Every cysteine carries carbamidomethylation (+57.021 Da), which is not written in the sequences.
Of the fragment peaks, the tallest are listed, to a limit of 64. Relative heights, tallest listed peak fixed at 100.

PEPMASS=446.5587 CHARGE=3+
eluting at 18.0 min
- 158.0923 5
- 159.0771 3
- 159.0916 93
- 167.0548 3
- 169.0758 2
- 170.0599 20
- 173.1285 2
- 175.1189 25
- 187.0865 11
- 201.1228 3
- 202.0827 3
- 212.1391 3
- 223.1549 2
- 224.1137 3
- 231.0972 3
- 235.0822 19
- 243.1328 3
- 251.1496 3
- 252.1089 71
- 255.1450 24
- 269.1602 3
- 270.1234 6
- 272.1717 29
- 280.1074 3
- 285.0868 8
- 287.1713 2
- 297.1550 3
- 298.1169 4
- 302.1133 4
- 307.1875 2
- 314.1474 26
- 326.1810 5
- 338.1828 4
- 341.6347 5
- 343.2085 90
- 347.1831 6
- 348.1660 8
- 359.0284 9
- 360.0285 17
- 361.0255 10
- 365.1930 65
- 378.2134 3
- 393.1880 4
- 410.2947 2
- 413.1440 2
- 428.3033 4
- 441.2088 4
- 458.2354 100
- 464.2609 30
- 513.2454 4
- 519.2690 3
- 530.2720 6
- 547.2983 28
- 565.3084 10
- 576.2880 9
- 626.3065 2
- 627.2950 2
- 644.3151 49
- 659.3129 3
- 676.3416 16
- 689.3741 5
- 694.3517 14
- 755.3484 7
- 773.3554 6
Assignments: 158.09 y1-NH3, 159.09 Imm-W, 173.13 int(VT-CO), 175.12 y1, 201.12 int(VT), 223.15 int(HI-CO), 224.11 a2, 231.10 int(TE), 235.08 b2-NH3, 251.15 int(HI), 252.11 b2, 255.15 y2-NH3, 272.17 y2, 302.11 int(WD), 314.15 y5-NH3^2, 326.18 y3-NH3, 343.21 y3, 347.18 b3-H2O, 348.17 b3-NH3, 365.19 b3, 441.21 y4-NH3, 458.24 y4, 464.26 b4, 547.30 b5-H2O, 565.31 b5, 626.31 y5-H2O, 644.32 y5, 676.34 b6-H2O, 694.35 b6, 755.35 y6-H2O, 773.36 y6
Candidates, best first:
* NHIVTEWDAPR	99%
Formula: C59H88N18O18
Theoretical neutral mass: 1336.6524 Da
Precursor error: +1.4 ppm
Intensity explained: 82%
Bond coverage: 9 of 10
Neutral mass: 1336.654 Da
Order not fixed by the main ion series: N1-H2

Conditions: Species of origin: Nicotiana benthamiana. The sample: material: leaf; treatment: AZD-8055 (TOR inhibitor); dose: 10 µM. Protease for the digest: trypsin. Fragmentation by HCD; spectra measured on Q Exactive.